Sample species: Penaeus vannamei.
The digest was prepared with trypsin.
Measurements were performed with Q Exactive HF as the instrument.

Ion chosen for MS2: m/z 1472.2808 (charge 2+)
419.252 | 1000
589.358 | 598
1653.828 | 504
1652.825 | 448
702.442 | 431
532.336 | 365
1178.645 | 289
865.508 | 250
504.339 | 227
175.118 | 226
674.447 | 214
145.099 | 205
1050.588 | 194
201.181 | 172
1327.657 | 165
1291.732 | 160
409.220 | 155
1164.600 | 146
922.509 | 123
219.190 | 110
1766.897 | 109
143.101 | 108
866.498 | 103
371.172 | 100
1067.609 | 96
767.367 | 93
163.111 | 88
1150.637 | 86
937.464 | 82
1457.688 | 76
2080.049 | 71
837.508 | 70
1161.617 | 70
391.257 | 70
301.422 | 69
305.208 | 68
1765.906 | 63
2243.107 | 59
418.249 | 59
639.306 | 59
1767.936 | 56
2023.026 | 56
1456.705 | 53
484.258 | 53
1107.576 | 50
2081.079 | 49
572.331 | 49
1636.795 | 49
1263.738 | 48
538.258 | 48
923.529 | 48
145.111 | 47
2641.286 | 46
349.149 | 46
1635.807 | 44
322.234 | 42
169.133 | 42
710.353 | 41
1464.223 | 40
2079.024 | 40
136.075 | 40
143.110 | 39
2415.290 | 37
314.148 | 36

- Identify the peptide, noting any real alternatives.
  [+304.2054]-NLGLYGQQIPVEYGGLGLGATEYAR
P(correct): 99%

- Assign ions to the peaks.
  136.075 Y immonium | 175.118 y1+ | 314.148 internal-GQQ | 349.149 internal-YGQ | 391.257 a1+ | 409.220 y3+ | 419.252 b1+ | 504.339 a2+ | 532.336 b2+ | 538.258 y4+ | 572.331 b3-NH3+ | 589.358 b3+ | 639.306 y5+ | 674.447 a4+ | 702.442 b4+ | 710.353 y6+ | 767.367 y7+ | 837.508 a5+ | 865.508 b5+ | 937.464 y9+ | 1050.588 b7+ | 1107.576 y11+ | 1161.617 b8-NH3+ | 1164.600 y12+ | 1178.645 b8+ | 1263.738 a9+ | 1291.732 b9+ | 1327.657 y13+ | 1456.705 y14+ | 1635.807 y16-NH3+ | 1652.825 y16+ | 1653.828 y16+ isotope | 1765.906 y17+ | 1766.897 y17+ isotope | 2079.024 y20+

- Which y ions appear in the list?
  y1, y3, y4, y5, y6, y7, y9, y11, y12, y13, y14, y16, y17 and y20.

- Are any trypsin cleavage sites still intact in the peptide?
  Count: 0.

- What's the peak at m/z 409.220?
  What appears at m/z 409.220 is y3+, namely the last 3 residues (YAR), charge 1+.